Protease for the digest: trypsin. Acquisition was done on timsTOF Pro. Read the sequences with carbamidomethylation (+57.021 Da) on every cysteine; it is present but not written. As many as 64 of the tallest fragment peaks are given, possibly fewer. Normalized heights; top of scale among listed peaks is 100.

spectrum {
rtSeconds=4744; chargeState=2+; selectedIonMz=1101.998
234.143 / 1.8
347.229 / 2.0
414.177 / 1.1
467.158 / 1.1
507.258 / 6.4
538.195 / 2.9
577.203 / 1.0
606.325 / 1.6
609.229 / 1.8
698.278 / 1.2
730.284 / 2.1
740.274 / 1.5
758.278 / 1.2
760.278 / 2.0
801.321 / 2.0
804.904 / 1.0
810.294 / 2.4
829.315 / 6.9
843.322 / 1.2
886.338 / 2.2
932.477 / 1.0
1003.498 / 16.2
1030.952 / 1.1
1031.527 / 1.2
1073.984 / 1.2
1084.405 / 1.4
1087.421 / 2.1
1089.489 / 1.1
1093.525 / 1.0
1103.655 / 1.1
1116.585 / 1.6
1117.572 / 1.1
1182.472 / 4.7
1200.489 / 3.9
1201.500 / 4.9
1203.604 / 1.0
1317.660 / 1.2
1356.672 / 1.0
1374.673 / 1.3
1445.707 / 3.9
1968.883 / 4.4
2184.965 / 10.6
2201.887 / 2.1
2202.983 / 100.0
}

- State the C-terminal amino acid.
  Lysine, symbol K.

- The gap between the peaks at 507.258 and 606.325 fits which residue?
  Observed 99.067, residue mass 99.068, matched to valine (V).

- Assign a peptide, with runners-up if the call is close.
  AYGMDGYAGNSLPNWVCLSK (firm)

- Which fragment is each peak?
  y2 234.143, y3 347.229, int. YGMD 467.158, y4 507.258, b5 538.195, b6-H2O 577.203, y5 606.325, a7 730.284, b7-H2O 740.274, b7 758.278, a8 801.321, y14²⁺ 804.904, b8 829.315, b9 886.338, y8 1003.498, b11 1087.421, y9 1116.585, b12-H2O 1182.472, b12 1200.489, b12 13C 1201.500, y10 1203.604, y11 1317.660, y12-H2O 1356.672, y12 1374.673, y13 1445.707, y18 1968.883, p 2202.983

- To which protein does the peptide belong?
  lysozyme (LYSC2, B5XA65, Salmo salar), residues 29 to 48.

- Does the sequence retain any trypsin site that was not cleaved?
  Zero.